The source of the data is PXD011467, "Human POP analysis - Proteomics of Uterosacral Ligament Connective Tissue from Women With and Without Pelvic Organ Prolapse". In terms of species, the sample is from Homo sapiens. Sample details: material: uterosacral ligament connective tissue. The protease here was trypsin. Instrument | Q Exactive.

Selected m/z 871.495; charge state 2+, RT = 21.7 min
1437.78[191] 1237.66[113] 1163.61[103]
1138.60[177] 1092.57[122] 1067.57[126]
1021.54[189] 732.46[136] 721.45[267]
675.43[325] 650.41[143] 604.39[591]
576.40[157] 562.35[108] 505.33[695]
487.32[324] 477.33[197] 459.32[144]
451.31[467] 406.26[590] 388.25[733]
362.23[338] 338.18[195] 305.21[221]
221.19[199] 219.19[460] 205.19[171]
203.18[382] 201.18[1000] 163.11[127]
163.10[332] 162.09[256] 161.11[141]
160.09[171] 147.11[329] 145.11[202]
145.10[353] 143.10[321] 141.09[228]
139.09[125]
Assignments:
- 505.33: b2
- 604.39: b3
- 406.26: b1
- 451.31: y1
- 675.43: b4
- 487.32: b2-H2O
- 721.45: y4
- 305.21: tag ion
- 477.33: a2
- 1021.54: b8
- 1138.60: y9
- 576.40: a3
- 650.41: y3
- 732.46: b5
- 1067.57: y8
- 1092.57: b9
- 1237.66: y10
- 562.35: y2-NH3
- 1163.61: b10
Ranking: {"(+304.21)-TVVAGSSDAAQK(+304.21)": "almost certain"}
Share of listed intensity explained: 44% | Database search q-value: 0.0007 | Organism: Homo sapiens | Neutral mass: 1740.975 Da